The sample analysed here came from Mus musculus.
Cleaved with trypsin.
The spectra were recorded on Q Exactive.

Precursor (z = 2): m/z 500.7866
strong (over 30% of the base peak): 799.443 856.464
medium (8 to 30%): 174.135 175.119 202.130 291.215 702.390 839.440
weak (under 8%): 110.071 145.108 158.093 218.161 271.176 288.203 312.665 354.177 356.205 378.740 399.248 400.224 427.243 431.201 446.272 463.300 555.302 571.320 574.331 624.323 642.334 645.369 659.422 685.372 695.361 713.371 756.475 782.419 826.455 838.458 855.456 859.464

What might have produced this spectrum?
(itraq4)-GPGAQSALR - firm, 99%

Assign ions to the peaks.
ion	m/z
y1	175.119
y2	288.203
y4	446.272
y5	574.331
y6	645.369
y7	702.390
y8	799.443
y8++	400.224
b1	202.130
b3	356.205
b4	427.243
b5	555.302
b6	642.334
b7	713.371
b8	826.455
y1-NH3	158.093
y2-NH3	271.176
y8-NH3	782.419
b6-H2O	624.323
b7-H2O	695.361
a1	174.135
a4	399.248
a7	685.372
PGAQ internal	354.177
cleaved tag	145.108

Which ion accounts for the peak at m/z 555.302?
m/z 555.302 is due to b5, that is, the first 5 residues (GPGAQ), charge 1+.

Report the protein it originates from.
Small ribosomal subunit protein uS11 (Rps14, P62264), residues 109 to 117.

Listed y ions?
y1, y2, y4, y5, y6, y7 and y8.